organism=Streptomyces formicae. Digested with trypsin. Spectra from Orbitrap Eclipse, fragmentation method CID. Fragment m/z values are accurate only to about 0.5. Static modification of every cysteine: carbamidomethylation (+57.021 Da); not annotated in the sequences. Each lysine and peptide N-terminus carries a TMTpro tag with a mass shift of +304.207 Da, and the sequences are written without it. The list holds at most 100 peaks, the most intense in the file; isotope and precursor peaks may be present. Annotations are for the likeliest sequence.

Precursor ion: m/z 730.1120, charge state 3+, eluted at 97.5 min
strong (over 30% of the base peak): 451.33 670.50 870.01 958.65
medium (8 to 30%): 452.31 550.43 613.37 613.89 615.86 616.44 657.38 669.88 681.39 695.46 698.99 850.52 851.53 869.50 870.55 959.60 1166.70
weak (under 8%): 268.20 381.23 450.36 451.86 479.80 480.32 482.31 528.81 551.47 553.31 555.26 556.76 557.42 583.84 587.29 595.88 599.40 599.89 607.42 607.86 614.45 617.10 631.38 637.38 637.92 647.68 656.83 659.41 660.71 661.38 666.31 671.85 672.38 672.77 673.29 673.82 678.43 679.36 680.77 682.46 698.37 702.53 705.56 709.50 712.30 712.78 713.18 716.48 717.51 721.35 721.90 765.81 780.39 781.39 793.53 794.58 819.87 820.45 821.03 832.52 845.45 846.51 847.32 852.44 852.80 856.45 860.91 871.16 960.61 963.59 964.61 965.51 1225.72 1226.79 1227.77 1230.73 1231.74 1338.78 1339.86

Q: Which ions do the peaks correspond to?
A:
- y1, 451.33
- y2, 550.43
- y3, 678.43
- y4, 793.53
- y5, 850.52
- y6, 963.59
- y6^2+, 482.31
- y9, 1230.73
- y9^2+, 615.86
- b3, 659.41
- b4, 716.48
- b5, 845.45
- b6, 958.65
- b9, 1225.72
- b9^2+, 613.37
- b10, 1338.78
- b10^2+, 669.88
- b14^2+, 869.50
- y5-H2O, 832.52
- a3, 631.38
- y2 isotope, 551.47
- y3 isotope, 679.36
- y5 isotope, 851.53
- b6 isotope, 959.60
- y6 isotope, 964.61
- b9 isotope, 1226.79
- b10 isotope, 1339.86

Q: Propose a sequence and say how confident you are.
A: QLLGELPGLIGDQVK [0.99]

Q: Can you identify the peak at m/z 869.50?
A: m/z: 869.50 | Ion: b14^2+ | Description: the first 14 residues (QLLGELPGLIGDQV), charge 2+